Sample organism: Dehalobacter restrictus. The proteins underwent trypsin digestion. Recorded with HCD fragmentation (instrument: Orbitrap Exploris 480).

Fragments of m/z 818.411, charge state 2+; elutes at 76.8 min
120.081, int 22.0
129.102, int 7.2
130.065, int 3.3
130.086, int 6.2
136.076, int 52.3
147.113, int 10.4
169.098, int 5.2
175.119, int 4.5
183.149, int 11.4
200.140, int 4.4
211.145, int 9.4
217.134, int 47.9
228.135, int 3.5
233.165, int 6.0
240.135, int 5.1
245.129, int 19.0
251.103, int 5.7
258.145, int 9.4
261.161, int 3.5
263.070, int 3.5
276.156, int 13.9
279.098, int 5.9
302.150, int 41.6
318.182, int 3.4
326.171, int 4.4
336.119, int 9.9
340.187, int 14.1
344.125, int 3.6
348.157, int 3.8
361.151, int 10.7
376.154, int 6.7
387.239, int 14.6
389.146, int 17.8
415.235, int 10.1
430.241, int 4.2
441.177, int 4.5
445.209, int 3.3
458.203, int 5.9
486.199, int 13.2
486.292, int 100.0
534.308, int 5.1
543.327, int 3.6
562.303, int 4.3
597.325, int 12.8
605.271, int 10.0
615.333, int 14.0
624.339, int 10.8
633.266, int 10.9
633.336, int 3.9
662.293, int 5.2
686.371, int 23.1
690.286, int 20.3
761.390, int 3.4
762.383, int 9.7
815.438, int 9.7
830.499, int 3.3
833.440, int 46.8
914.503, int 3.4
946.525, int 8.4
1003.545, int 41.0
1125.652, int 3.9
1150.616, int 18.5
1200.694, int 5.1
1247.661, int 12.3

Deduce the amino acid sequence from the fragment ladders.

The uncharged mass of the precursor at m/z 818.411 (2+) is 1634.807 Da.

Start at 19.018 (water plus a proton) and follow the y series from the C-terminus:
y1 147.113: +128.095 = K
y2 276.156: +129.043 = E
y4 486.292: +210.136 = tentatively L/I + P, order unknown
y5 615.333: +129.041 = E
y6 686.371: +71.038 = A
y7 833.440: +147.069 = F
y8 946.525: +113.085 = L/I
y9 1003.545: +57.020 = G
y10 1150.616: +147.071 = F
y11 1247.661: +97.045 = P
Subtract the last y ion from the whole peptide (MH+): 388.15 = an open gap

For the b series, read from the N-terminus and start from a proton (1.007):
b? 389.146: +388.139 = an open gap
b? 486.199: +97.053 = P
b? 633.266: +147.067 = F
b? 690.286: +57.020 = G

The steps fix <gap 388.139>PFGLFAE<gap 210.136>EK, where a mass stands for residues that they leave open. Mass does not tell L from I, so L stands for either.

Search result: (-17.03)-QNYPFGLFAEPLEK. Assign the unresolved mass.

(-17.03)-QNY accounts for the 388.139 gap (calc. 388.138).
PL accounts for the 210.136 gap (calc. 210.137).
The whole peptide comes to 1634.798 Da, against 1634.807 measured.

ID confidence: almost certain
Peak assignments: 120.08: imm(F) | 129.10: y1-H2O | 130.09: y1-NH3 | 136.08: imm(Y) | 147.11: y1 | 183.15: internal PL-CO | 211.15: internal PL | 217.13: internal PF-CO | 233.17: internal LF-CO | 245.13: internal PF | 258.15: y2-H2O | 261.16: internal LF | 276.16: y2 | 302.15: internal PFG | 318.18: internal FGL | 340.19: internal EPL | 348.16: internal FAE | 361.15: a3 | 389.15: b3 | 415.24: internal PFGL | 445.21: internal FAEP | 458.20: a4 | 486.20: b4 | 486.29: y4 | 562.30: internal PFGLF | 597.33: y5-H2O | 605.27: a5 | 615.33: y5 | 624.34: y11²⁺ | 633.27: b5 | 633.34: internal PFGLFA | 662.29: a6 | 686.37: y6 | 690.29: b6 | 833.44: y7 | 946.53: y8 | 1003.55: y9 | 1150.62: y10 | 1247.66: y11